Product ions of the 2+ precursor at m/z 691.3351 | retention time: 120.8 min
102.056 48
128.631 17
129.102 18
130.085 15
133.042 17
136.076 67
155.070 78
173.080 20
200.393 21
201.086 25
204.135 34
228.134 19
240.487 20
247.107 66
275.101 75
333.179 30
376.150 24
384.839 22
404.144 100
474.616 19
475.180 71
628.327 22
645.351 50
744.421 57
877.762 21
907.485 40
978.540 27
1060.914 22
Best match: [Gln->pyro-Glu]-QYEAYVQALEGK 99%
Matched intensity: 73%
Bond coverage: 7 of 11
Protein match: Pre-mRNA-splicing regulator WTAP (WTAP, Q15007)
Protein positions: 32-43
Protein's organism: Homo sapiens
Peak annotations:
y2	204.14
y3	333.18
y6	645.35
y7	744.42
y8	907.49
b2	275.10
b3	404.14
b4	475.18
y1-18	129.10
y1-17	130.09
y6-17	628.33
a2	247.11
a3	376.15
EA internal	201.09
VQ internal	228.13
immonium E	102.06
immonium Y	136.08

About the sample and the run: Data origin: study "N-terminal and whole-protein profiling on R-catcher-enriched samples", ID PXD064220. Biological source: Homo sapiens. The sample: material: cell line lysate, R-catcher-enriched proteins; treatment: R-catcher pull-down (N-terminal arginylation binder); extract: whole-protein tryptic digest, high-pH RPLC fractionated; fraction: high-pH fraction 11. Digestion protease: trypsin. The peptide ions were fragmented by HCD; the mass spectrometer was Q Exactive.